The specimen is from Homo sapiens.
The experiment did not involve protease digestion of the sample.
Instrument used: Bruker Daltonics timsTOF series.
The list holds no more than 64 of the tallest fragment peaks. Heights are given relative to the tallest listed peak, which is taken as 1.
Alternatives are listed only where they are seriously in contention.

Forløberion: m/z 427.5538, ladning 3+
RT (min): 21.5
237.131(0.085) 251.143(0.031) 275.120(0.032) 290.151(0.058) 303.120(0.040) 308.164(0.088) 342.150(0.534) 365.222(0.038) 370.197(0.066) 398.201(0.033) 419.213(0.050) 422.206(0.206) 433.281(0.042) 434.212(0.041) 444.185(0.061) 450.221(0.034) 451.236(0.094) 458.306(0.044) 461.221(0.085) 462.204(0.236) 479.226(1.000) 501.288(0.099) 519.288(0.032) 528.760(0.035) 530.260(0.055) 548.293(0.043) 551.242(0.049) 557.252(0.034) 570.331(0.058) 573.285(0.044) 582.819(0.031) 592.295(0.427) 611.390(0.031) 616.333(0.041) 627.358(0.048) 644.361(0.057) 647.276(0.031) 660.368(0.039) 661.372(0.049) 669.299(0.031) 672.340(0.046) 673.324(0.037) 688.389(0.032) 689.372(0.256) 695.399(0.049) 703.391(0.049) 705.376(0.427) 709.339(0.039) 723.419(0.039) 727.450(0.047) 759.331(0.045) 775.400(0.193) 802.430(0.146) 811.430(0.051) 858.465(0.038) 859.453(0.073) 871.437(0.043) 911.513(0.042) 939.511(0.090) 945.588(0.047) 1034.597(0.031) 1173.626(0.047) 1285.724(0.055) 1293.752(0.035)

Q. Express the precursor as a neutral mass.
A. From (m/z − 1.00728) × 3 we get 1279.640 Da.

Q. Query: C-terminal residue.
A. Tryptophan, symbol W.

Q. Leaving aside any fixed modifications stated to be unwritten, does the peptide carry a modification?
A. No, there is none to report.

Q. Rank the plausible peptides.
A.
1. HVANGPLLHHW [99%]

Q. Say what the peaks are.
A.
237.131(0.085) [b_2] 251.143(0.031) [internal LH] 275.120(0.032) [internal HH] 290.151(0.058) [b_3-H2O] 303.120(0.040) [unknown] 308.164(0.088) [b_3] 342.150(0.534) [y_2] 365.222(0.038) [unknown] 370.197(0.066) [unknown] 398.201(0.033) [unknown] 419.213(0.050) [unknown] 422.206(0.206) [b_4] 433.281(0.042) [unknown] 434.212(0.041) [unknown] 444.185(0.061) [unknown] 450.221(0.034) [unknown] 451.236(0.094) [a_5] 458.306(0.044) [unknown] 461.221(0.085) [b_5-H2O] 462.204(0.236) [b_5-NH3] 479.226(1.000) [b_5] 501.288(0.099) [internal LLHH] 519.288(0.032) [unknown] 528.760(0.035) [unknown] 530.260(0.055) [b_10-NH3^2] 548.293(0.043) [unknown] 551.242(0.049) [unknown] 557.252(0.034) [unknown] 570.331(0.058) [unknown] 573.285(0.044) [unknown] 582.819(0.031) [unknown] 592.295(0.427) [y_4] 611.390(0.031) [unknown] 616.333(0.041) [unknown] 627.358(0.048) [unknown] 644.361(0.057) [unknown] 647.276(0.031) [unknown] 660.368(0.039) [unknown] 661.372(0.049) [a_7] 669.299(0.031) [unknown] 672.340(0.046) [b_7-NH3] 673.324(0.037) [unknown] 688.389(0.032) [unknown] 689.372(0.256) [b_7] 695.399(0.049) [unknown] 703.391(0.049) [unknown] 705.376(0.427) [y_5] 709.339(0.039) [unknown] 723.419(0.039) [unknown] 727.450(0.047) [unknown] 759.331(0.045) [unknown] 775.400(0.193) [unknown] 802.430(0.146) [b_8] 811.430(0.051) [unknown] 858.465(0.038) [unknown] 859.453(0.073) [y_7] 871.437(0.043) [unknown] 911.513(0.042) [a_9] 939.511(0.090) [b_9] 945.588(0.047) [unknown] 1034.597(0.031) [unknown] 1173.626(0.047) [unknown] 1285.724(0.055) [unknown] 1293.752(0.035) [unknown]

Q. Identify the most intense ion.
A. The peak at m/z 479.226 belongs to b_5, i.e. the first 5 residues (HVANG), charge 1+.

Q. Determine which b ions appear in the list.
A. b2, b3, b4, b5, b7, b8 and b9.

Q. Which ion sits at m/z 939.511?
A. m/z 939.511 = b_9; the first 9 residues (HVANGPLLH), charge 1+.

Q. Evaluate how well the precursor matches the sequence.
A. Against the calculated m/z of 427.5598, the error is -13.9 ppm.